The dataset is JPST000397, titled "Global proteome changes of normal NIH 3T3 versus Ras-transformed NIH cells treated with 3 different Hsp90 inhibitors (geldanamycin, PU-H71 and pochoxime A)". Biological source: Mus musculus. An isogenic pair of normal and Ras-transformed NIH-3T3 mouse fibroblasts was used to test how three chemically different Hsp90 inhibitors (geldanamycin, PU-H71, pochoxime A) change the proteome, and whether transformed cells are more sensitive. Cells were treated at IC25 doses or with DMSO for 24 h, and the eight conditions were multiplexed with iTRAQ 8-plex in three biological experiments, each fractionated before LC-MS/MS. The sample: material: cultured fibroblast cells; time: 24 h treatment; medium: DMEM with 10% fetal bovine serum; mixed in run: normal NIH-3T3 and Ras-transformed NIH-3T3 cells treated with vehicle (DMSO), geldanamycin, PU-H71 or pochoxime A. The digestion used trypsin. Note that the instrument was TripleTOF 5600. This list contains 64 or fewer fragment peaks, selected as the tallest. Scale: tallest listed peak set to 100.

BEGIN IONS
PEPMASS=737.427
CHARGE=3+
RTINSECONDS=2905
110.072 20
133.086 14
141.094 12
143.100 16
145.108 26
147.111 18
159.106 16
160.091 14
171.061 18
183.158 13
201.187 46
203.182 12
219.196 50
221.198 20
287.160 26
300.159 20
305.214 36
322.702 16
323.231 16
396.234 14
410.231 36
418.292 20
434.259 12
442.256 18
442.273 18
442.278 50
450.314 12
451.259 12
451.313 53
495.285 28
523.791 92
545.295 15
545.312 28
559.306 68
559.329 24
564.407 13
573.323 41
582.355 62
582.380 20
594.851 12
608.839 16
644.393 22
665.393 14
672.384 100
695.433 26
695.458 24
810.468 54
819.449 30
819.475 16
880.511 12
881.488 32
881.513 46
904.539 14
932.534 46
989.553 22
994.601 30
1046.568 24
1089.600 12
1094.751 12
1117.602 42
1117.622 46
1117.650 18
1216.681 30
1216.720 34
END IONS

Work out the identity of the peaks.
b3: 672.384
b7^2+: 523.791
b8^2+: 559.306
y2: 582.355
y4: 810.468
y1: 451.313
b5: 932.534
y5: 881.513
b8: 1117.622
b2: 573.323
b4^2+: 410.231
tag ion: 305.214
b9: 1216.681
b4: 819.449
y6: 994.601
b6^2+: 495.285
a2: 545.312
y3: 695.433
b2^2+: 287.160
b7: 1046.568
a3: 644.393
b6: 989.553
imm(H): 110.072
b1: 442.273
b9^2+: 608.839
y13^2+: 819.475
a5: 904.539
b10^2+: 665.393

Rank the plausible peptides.
[+304.2054]-HMVFLGGAVLADIMK[+304.2054]
Match confidence: 0.99
Not ruled out: none